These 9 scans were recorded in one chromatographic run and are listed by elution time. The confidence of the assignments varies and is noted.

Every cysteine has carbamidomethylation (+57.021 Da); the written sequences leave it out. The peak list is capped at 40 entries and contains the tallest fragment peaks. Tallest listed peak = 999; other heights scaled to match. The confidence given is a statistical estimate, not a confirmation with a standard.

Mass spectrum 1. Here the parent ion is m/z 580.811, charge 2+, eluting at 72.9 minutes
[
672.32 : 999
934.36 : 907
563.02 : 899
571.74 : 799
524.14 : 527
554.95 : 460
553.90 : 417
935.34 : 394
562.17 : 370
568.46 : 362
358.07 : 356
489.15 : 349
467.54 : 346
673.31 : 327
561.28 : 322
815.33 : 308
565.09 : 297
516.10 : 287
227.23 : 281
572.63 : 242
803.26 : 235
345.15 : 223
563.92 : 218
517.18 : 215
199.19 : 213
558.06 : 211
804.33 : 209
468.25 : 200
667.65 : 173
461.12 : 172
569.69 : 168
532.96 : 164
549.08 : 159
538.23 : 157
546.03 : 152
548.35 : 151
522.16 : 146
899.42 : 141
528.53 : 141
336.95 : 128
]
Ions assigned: y6 = 672.32, y7 +M = 803.26, y8 +M = 934.36, y8(2+) = 467.54, y9(2+) +L = 524.14, b2 +IL = 227.23, b3 +M = 358.07, b4 +M = 489.15, b8 = 899.42, a2 = 199.19, a4 = 461.12, p-18(2+) = 571.74, y6 iso1 = 673.31, y8 iso1 = 935.34
Best hit: ILMMPEAISR (80%)
Precursor neutral mass: 1159.607 Da

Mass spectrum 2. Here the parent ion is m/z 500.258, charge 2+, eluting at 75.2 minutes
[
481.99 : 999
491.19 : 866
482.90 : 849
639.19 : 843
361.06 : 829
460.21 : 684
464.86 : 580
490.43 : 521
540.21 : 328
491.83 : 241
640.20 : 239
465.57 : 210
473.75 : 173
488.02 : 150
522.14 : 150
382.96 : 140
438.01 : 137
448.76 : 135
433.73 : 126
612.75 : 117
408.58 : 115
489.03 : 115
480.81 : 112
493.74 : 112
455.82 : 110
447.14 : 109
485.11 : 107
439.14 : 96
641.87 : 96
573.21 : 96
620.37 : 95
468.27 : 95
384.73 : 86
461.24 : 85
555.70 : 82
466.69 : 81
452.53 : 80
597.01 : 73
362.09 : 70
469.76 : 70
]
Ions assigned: none
Best hit: no peptide assigned
Precursor neutral mass: 998.501 Da

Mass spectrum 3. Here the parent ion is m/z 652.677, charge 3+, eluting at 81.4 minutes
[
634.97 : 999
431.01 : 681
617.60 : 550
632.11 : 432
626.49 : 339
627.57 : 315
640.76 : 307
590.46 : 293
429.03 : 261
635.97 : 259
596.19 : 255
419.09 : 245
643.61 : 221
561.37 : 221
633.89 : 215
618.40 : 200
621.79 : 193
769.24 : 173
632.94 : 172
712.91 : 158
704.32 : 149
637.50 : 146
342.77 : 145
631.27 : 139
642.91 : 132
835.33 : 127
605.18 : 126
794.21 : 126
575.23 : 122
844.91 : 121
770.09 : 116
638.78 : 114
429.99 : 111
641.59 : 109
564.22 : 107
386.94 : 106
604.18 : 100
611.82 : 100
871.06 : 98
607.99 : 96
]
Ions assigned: none
Best hit: no confident match
Precursor neutral mass: 1955.009 Da

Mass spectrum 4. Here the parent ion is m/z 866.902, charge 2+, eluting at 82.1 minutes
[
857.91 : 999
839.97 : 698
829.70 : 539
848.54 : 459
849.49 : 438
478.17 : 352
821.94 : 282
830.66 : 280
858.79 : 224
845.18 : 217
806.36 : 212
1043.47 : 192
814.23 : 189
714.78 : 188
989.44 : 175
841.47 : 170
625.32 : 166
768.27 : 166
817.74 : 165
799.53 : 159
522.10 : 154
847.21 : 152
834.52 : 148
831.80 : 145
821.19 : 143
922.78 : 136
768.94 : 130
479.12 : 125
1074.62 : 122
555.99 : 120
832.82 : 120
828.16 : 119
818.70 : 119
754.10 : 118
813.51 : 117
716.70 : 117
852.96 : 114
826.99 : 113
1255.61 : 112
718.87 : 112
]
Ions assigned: y4 = 478.17, y5 +F = 625.32, y9 = 1043.47, b13 = 1255.61, p-18(2+) = 857.91, y4 iso1 = 479.12
Best hit: QFGGGSGVDMTAFPSFK (30%)
Precursor neutral mass: 1731.789 Da

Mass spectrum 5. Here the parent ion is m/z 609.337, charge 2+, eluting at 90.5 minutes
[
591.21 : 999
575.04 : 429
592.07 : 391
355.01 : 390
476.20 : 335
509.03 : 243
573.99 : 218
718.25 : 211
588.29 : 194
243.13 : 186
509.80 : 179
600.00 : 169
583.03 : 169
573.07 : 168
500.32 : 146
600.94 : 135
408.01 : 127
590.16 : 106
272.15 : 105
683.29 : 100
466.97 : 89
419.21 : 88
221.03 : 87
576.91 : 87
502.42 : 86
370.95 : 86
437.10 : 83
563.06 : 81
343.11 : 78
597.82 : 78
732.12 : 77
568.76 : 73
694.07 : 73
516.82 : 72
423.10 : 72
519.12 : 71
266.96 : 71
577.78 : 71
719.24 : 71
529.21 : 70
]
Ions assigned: y2 +PR = 272.15, y3 +F = 419.21, y4 +G = 476.20, y6 +IE = 718.25, b4 = 500.32, y5-17 = 588.29, y6 iso1 = 719.24
Best hit: LSWIIEGFPR (75%)
Precursor neutral mass: 1216.659 Da

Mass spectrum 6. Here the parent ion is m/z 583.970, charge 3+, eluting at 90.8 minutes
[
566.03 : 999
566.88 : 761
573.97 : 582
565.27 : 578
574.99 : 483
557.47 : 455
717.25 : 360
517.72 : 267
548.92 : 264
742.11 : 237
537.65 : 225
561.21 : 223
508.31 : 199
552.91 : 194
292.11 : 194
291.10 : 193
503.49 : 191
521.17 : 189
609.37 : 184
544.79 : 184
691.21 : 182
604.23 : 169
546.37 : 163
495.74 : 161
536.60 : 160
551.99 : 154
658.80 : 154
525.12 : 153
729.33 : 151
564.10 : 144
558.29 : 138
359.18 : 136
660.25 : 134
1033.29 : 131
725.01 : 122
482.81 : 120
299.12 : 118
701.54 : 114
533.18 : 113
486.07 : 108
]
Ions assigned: y4 = 533.18, y5 +A = 604.23, y6 +I = 717.25, y6(2+) = 359.18, y12(2+) = 660.25, b10(2+) = 517.72, b11(2+) +I = 573.97, b12(2+) +A = 609.37, b13(2+) +V = 658.80
Best hit: ACLSSLSNSLIAVMQR (90%)
Modified residues: only the fixed ones; Matched intensity: 21%; Precursor neutral mass: 1748.888 Da

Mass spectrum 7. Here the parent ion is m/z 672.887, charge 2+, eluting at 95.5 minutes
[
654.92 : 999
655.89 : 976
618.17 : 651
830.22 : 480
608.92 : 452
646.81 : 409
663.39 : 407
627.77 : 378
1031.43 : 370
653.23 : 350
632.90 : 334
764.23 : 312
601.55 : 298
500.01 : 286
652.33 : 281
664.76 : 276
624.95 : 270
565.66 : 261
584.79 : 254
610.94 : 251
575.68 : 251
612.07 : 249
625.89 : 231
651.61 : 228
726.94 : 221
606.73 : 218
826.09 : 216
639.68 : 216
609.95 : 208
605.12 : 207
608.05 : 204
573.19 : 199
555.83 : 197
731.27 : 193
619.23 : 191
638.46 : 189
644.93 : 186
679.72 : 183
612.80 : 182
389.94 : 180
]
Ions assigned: y5 = 618.17, y6 +I = 731.27, y8 +WN = 1031.43, y9(2+) +V = 565.66, b4 = 500.01, p-18(2+) = 663.39, y5 iso1 = 619.23
Best hit: TLVWNIPFINK (55%)
Precursor neutral mass: 1343.759 Da

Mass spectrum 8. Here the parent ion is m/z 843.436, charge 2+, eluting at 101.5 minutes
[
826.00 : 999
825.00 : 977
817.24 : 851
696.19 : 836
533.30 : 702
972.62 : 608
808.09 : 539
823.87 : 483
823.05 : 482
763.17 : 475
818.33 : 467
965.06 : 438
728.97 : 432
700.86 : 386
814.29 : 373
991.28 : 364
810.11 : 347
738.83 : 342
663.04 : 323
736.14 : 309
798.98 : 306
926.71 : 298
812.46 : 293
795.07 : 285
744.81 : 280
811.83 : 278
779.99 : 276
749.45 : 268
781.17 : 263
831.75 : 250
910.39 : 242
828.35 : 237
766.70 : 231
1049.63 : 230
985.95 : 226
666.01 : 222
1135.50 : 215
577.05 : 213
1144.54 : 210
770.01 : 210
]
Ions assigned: y4 = 533.30, y5 +Y = 696.19, y7 +TL = 910.39, b5 = 663.04, b9-18 = 1135.50
Best hit: WIESFITLYPNFR (45%)
Precursor neutral mass: 1684.857 Da

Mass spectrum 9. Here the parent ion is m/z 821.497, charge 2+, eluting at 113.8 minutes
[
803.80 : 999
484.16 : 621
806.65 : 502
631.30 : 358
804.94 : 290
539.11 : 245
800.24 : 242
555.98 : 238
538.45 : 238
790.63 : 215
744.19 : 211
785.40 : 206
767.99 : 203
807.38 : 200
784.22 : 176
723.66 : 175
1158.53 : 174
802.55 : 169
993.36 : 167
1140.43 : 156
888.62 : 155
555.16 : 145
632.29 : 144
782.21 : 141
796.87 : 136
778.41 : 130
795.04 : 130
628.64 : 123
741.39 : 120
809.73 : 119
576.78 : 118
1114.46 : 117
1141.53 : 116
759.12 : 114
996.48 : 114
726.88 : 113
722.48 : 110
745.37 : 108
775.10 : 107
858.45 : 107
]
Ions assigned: y4 = 484.16, y5 +F = 631.30, y9 = 1114.46, b7 = 785.40, b10 +LIF = 1158.53, y5 iso1 = 632.29
Best hit: SILTIQELIFPLVR (60%)
Precursor neutral mass: 1640.979 Da

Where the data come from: Organism of origin: Pieris rapae rapae. Sample conditions: health: wild-caught adult male. Digestion enzyme: trypsin. The spectra come from Orbitrap Fusion Lumos, and fragmentation was by CID. Low-resolution MS/MS; allow 0.5 m/z on fragment masses.